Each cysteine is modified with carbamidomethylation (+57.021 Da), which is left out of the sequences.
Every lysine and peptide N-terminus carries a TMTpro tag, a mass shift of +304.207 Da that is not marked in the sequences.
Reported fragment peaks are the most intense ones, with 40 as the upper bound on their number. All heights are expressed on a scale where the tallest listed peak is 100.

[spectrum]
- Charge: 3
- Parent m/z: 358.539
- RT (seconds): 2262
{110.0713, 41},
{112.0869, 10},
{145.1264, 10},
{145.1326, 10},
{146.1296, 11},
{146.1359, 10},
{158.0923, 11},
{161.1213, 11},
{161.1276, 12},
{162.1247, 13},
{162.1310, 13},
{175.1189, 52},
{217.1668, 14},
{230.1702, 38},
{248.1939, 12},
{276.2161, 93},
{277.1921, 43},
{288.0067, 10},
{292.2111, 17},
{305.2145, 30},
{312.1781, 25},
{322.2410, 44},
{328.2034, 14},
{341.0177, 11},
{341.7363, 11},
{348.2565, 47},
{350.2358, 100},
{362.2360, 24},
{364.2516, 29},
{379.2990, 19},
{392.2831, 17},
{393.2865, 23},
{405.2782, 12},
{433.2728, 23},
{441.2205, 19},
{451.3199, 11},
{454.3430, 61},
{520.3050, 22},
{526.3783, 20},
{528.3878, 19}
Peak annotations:
175.1189: y1+
312.1781: y2+
441.2205: y3+
362.2360: b1+
433.2728: b2+
520.3050: b3+
158.0923: y1-NH3+
405.2782: a2+
110.0713: imm(H)
112.0869: imm(R-NH3)
305.2145: tag ion
Peptide candidates:
- GASIEHR (99%)
Molecular formula: C39[13C]7H77N13[15N]2O14; Calculated monoisotopic mass: 1072.5950 Da; Share of listed intensity explained: 27%; Backbone bonds with an ion: 6 of 6; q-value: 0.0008; Protein's organism: Homo sapiens; Measured neutral mass: 1072.595 Da

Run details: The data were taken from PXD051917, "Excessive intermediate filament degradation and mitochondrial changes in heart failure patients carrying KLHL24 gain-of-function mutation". Taxonomy: Homo sapiens. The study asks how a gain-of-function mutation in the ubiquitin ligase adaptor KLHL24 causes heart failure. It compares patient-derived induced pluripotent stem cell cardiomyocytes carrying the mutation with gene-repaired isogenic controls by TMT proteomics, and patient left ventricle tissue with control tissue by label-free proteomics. Protein cleavage by trypsin. The instrument was Orbitrap Exploris 480, and the fragmentation method was HCD.